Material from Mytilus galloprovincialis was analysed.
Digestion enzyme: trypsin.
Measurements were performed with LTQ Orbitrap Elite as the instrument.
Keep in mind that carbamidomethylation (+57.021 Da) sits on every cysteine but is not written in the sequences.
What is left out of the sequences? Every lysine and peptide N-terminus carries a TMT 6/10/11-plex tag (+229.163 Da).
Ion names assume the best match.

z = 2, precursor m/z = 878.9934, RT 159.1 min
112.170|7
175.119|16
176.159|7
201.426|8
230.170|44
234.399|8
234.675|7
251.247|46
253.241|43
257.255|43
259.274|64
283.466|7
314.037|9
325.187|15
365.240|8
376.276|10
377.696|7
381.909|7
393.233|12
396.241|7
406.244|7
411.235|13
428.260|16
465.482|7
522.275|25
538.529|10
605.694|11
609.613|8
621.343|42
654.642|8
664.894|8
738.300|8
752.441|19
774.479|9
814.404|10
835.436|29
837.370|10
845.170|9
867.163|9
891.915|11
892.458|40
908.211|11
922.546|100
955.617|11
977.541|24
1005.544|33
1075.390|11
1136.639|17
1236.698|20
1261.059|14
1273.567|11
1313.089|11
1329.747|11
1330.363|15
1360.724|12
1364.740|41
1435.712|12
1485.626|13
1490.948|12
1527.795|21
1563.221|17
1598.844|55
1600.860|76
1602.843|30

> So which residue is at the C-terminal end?
The residue is arginine (R).

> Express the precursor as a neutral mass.
M = (m/z − 1.00728) × 2 = 1755.972 Da.

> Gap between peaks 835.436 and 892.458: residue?
Taking the difference yields 57.022, in agreement with glycine (G), residue mass 57.021.

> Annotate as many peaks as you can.
175.119 [y1 +R] | 428.260 [y4 +PVG] | 752.441 [y7 +PLN] | 922.546 [y9 +GL] | 1136.639 [y11 +VD] | 1364.740 [y13 +EV] | 393.233 [b1 +Y] | 522.275 [b2 +E] | 621.343 [b3 +V] | 835.436 [b5 +VD] | 892.458 [b6 +G] | 1005.544 [b7 +L] | 411.235 [y4-NH3] | 365.240 [a1] | 325.187 [internal PLN] | 230.170 [tag ion]

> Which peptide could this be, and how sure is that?
- YEVVDGLPLNPVGR - confident, 99%